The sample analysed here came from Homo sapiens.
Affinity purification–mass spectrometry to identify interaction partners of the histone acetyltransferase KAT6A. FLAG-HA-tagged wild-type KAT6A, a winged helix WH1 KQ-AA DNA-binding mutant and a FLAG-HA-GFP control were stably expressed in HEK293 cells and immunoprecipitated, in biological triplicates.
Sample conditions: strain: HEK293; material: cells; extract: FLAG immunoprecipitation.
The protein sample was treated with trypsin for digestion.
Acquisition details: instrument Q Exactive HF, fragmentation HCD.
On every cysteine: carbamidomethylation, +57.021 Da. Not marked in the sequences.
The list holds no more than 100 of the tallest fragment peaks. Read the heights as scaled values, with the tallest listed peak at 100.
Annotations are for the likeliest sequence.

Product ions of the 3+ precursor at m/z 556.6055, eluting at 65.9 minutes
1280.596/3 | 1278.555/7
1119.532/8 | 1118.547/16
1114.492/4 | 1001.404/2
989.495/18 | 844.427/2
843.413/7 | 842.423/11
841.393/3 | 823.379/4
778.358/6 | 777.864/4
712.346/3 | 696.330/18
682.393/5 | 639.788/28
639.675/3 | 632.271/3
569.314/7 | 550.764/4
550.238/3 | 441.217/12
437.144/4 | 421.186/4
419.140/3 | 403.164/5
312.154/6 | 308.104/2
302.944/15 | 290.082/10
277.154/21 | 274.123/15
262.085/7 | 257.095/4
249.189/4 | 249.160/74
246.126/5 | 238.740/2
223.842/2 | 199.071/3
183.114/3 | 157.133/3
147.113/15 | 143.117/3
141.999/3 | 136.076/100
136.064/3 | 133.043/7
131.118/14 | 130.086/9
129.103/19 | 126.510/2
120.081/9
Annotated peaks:
- immonium F, 120.081
- y1-H2O, 129.103
- y1-NH3, 130.086
- immonium C(cam), 133.043
- immonium Y, 136.076
- y1, 147.113
- internal LC-CO, 246.126
- a2, 249.160
- internal CE-CO, 262.085
- internal LC, 274.123
- b2, 277.154
- internal CE, 290.082
- internal FC, 308.104
- internal LCE, 403.164
- y3, 441.217
- y8-H2O(2+), 550.764
- y4, 569.314
- y9(2+), 639.788
- y5, 682.393
- y10(2+), 696.330
- y11(2+), 777.864
- y6, 842.423
- y7, 989.495
- y8, 1118.547
- y9, 1278.555
First choice: LYLCEFCLKYMK (confidence 0.99)
Formula: C77H118N16O19S3
Calculated monoisotopic mass: 1666.7921 Da
Intensity explained: 77%
Order taken from the database: Y10-M11